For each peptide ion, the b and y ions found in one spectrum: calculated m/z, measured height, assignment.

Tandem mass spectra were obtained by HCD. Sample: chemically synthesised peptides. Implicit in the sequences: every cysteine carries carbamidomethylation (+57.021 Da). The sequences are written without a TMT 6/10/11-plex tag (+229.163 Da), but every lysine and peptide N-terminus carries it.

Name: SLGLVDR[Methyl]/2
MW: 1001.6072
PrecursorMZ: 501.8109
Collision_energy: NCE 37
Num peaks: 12
189.135 100 y1
304.162 3 y2
317.202 18 b1
403.230 2 y3
430.286 9 b2
487.308 23 b3
516.314 2 y4
573.336 10 y5
600.392 36 b4
686.420 9 y6
699.460 14 b5
814.487 35 b6

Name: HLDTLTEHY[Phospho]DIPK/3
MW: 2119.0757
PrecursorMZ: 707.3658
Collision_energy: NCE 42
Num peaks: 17
298.174 9 b3(2+)
348.698 7 b4(2+)
367.229 17 b1
376.276 46 y1
473.328 100 y2
480.313 8 b2
586.413 12 y3
588.814 5 b8(2+)
595.340 26 b3
696.388 13 b4
701.440 10 y4
767.842 6 b10(2+)
809.472 9 b5
910.520 5 b6
944.469 6 y5
1039.562 13 b7
1176.621 4 b8

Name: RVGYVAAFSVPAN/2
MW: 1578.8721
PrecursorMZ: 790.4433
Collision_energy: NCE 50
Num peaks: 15
133.061 66 y1
204.098 84 y2
301.151 51 y3
386.271 50 b1
438.269 100 b6(2+)
473.787 40 b7(2+)
485.340 4 b2
542.361 9 b3
547.321 4 b8(2+)
705.424 23 b4
804.493 20 b5
875.530 28 b6
946.567 16 b7
1093.636 2 b8
1180.668 1 b9

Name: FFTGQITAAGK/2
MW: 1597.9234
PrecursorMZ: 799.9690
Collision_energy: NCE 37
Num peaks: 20
376.276 29 y1
377.239 100 b1
433.297 70 y2
504.334 56 y3
524.307 59 b2
575.371 53 y4
625.355 38 b3
676.419 91 y5
682.376 26 b4
789.503 41 y6
810.435 96 b5
917.562 13 y7
923.519 45 b6
974.583 40 y8
1024.567 32 b7
1075.631 33 y9
1095.604 28 b8
1166.641 23 b9
1222.699 36 y10
1223.662 20 b10